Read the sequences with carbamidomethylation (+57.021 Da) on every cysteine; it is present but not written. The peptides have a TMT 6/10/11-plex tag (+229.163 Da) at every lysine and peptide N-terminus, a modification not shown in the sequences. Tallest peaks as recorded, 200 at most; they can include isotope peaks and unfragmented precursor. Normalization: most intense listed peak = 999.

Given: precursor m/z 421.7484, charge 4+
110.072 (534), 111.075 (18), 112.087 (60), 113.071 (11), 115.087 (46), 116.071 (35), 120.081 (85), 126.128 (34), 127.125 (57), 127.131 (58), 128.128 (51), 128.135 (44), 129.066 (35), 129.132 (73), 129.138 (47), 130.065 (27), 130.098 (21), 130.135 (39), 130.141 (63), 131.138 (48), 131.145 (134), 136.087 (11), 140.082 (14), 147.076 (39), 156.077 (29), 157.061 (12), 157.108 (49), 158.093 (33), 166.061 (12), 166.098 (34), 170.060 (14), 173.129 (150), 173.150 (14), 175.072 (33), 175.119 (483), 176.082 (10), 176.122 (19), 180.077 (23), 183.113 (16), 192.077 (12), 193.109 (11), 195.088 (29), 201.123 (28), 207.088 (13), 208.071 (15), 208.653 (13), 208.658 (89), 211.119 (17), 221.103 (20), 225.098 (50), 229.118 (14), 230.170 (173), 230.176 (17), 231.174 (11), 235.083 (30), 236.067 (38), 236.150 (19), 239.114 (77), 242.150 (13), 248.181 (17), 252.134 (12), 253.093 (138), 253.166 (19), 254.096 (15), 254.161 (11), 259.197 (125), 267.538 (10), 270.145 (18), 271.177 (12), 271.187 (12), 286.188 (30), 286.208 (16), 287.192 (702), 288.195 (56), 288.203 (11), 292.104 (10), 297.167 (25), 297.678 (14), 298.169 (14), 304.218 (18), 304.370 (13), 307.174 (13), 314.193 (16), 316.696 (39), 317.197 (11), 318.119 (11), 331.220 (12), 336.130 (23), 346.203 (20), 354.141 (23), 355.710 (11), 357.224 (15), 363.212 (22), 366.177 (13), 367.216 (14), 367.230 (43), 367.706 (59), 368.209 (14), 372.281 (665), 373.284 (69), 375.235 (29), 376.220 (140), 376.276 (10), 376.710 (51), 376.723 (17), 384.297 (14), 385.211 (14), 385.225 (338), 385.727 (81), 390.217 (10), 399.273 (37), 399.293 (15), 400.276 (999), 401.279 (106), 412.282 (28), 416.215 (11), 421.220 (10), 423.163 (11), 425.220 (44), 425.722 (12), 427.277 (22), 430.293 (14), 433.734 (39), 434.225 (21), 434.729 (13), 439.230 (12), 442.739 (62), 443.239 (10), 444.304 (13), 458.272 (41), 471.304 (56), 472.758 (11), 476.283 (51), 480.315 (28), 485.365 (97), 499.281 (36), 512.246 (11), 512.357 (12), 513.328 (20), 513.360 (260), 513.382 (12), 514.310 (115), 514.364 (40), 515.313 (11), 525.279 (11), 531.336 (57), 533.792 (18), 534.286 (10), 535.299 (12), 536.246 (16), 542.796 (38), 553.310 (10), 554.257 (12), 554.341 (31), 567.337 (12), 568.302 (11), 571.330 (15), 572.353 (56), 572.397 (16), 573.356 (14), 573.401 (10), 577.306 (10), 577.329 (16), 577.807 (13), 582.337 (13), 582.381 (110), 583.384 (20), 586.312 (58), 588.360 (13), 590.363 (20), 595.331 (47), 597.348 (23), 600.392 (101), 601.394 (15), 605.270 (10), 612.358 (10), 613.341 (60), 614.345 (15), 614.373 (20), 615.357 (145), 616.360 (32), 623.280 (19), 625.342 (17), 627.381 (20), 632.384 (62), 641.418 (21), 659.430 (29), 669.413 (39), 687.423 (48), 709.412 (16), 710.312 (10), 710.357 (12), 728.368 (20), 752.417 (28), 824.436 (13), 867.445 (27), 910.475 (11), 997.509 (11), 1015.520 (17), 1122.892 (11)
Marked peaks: 175.119: y1+, 331.220: y2+, 444.304: y3+, 531.336: y4+, 632.384: y5+, 316.696: y5++, 385.225: y6++, 442.739: y7++, 499.281: y8++, 542.796: y9++, 586.312: y10++, 287.192: b1+, 400.276: b2+, 513.360: b3+, 600.392: b4+, 687.423: b5+, 577.329: b9++, 157.108: y1-H2O+, 158.093: y1-NH3+, 314.193: y2-NH3+, 427.277: y3-NH3+, 513.328: y4-H2O+, 514.310: y4-NH3+, 614.373: y5-H2O+, 615.357: y5-NH3+, 752.417: y6-NH3+, 376.220: y6-H2O++, 376.710: y6-NH3++, 867.445: y7-NH3+, 433.734: y7-H2O++, 434.225: y7-NH3++, 533.792: y9-H2O++, 534.286: y9-NH3++, 577.306: y10-H2O++, 582.381: b4-H2O+, 669.413: b5-H2O+, 259.197: a1+, 372.281: a2+, 485.365: a3+, 572.397: a4+, 659.430: a5+, 147.076: int SS-CO, 157.061: int SS-H2O, 173.129: int LS-CO, 175.072: int SS, 183.113: int LS-H2O, 201.123: int LS, 211.119: int HT-CO, 221.103: int HT-H2O, 225.098: int DH-CO, 229.118: int LD, 239.114: int HT, 253.093: int DH, 336.130: int DHT-H2O, 354.141: int DHT, 357.224: int SIR, 366.177: int LDH, 439.230: int HTSI, 458.272: int TSIR, 110.072: imm H, 112.087: imm R-NH3, 230.170: intact tag, 126.128: reporter, 127.125: reporter, 127.131: reporter, 128.128: reporter, 128.135: reporter, 129.132: reporter, 129.138: reporter, 130.135: reporter, 130.141: reporter, 131.138: reporter, 131.145: reporter, 111.075: imm H M+1, 176.122: y1+ M+1, 231.174: intact tag M+1, 254.096: int DH M+1, 288.195: b1+ M+1, 317.197: y5++ M+1, 373.284: a2+ M+1, 376.723: y6-H2O++ M+1, 385.727: y6++ M+1, 401.279: b2+ M+1, 434.729: y7-NH3++ M+1, 443.239: y7++ M+1, 514.364: b3+ M+1, 515.313: y4-NH3+ M+1, 573.401: a4+ M+1, 577.807: y10-H2O++ M+1, 583.384: b4-H2O+ M+1, 601.394: b4+ M+1, 616.360: y5-NH3+ M+1
Assignment: GLLSSLDHTSIRR, probability 99%
Modified residues: only the fixed ones; Mass error: +0.9 ppm; Intensity explained: 78%; Cleavages seen: 12 of 12; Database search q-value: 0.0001; Order not shown by the fragments: none

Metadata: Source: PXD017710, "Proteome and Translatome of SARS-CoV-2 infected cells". The origin of the sample is Homo sapiens. Experimental condition: run type: fraction series; material: cells; fraction: 8. The proteins were cleaved with trypsin. MS instrument: Q Exactive HF | fragmentation: HCD.